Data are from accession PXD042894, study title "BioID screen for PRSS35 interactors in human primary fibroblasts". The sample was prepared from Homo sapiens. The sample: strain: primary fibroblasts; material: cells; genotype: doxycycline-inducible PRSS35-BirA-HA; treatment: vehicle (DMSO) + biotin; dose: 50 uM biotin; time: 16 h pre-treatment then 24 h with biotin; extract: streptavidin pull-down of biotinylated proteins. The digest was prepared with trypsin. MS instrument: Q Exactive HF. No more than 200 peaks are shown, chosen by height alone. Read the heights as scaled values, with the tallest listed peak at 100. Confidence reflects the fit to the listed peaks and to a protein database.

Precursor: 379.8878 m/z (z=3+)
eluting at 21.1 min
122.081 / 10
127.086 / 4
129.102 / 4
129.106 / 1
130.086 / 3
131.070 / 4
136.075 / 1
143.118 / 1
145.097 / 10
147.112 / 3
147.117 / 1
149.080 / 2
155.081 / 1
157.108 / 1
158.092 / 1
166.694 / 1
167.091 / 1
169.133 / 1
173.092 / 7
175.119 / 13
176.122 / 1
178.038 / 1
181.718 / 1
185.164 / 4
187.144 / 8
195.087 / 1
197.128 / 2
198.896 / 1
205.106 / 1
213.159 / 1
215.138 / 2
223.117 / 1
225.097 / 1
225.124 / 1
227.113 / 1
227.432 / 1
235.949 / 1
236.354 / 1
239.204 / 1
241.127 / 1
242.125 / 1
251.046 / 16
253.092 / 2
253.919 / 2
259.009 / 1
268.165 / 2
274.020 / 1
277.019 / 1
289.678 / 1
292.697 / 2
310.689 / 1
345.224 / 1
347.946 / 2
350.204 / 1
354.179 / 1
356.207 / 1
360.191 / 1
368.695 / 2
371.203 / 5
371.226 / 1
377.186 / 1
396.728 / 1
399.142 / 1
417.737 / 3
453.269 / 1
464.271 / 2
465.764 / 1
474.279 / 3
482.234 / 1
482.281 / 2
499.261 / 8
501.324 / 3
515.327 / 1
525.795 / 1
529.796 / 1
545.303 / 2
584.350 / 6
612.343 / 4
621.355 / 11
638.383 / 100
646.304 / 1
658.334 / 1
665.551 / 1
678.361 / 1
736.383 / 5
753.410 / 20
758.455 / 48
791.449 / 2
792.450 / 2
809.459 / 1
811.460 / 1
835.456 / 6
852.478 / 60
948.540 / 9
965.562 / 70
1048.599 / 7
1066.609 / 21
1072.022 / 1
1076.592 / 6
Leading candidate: ATLVDHGIRR
P(correct): 99%
Runners-up: none
Precursor error: +0.1 ppm
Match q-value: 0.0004
Organism: Homo sapiens
Neutral mass: 1136.642 Da
Order taken from the database: G7-R9
Marked peaks: a(2) (145.097), b(2)-H2O (155.081), y(1)-H2O (157.108), y(1)-NH3 (158.092), int. HG-CO (167.091), b(2) (173.092), y(1) (175.119), y(1) 13C (176.122), int. LV-CO (185.164), int. TL-CO (187.144), int. HG (195.087), int. TL-H2O (197.128), int. LV (213.159), int. TL (215.138), int. DH-CO (225.097), int. DH (253.092), b(3)-H2O (268.165), y(9)^3 (356.207), y(6)-NH3^2 (368.695), y(7)-H2O^2 (417.737), int. HGIR (464.271), y(8)-H2O^2 (474.279), y(4) (501.324), y(5)-NH3 (621.355), y(5) (638.383), y(6)-NH3 (736.383), y(6) (753.410), y(7)-NH3 (835.456), y(7) (852.478), y(8)-NH3 (948.540), y(8) (965.562), y(9)-H2O (1048.599), y(9) (1066.609)